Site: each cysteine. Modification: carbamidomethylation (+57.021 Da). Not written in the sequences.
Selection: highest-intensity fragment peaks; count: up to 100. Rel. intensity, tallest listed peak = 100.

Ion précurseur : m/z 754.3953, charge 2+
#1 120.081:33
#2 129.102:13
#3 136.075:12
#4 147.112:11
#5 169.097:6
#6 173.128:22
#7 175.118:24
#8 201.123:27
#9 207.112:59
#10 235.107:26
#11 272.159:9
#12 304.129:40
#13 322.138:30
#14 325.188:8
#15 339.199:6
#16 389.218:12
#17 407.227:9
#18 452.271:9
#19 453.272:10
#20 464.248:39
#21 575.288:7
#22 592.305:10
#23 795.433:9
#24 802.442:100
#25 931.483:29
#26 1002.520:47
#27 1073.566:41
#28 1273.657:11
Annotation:
ion	m/z
y1	147.112
y3	407.227
y4	464.248
y5	592.305
y7	802.442
y8	931.483
y9	1002.520
y10	1073.566
b2	235.107
b3	322.138
y1-H2O	129.102
y3-H2O	389.218
b3-H2O	304.129
a2	207.112
int. SL-CO	173.128
int. SL	201.123
int. SLA	272.159
int. PIQ	339.199
F immonium	120.081
Y immonium	136.075
Best match: SFSLAAEPIQGPYK (prob. 0.99)
PTMs: none | Error: +2.8 ppm | Intensity explained: 87% | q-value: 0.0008 | Observed mass: 1506.776 Da | Specificity: one end was not made by the enzyme

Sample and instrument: Proteolysis: trypsin. Instrument | Q Exactive Plus.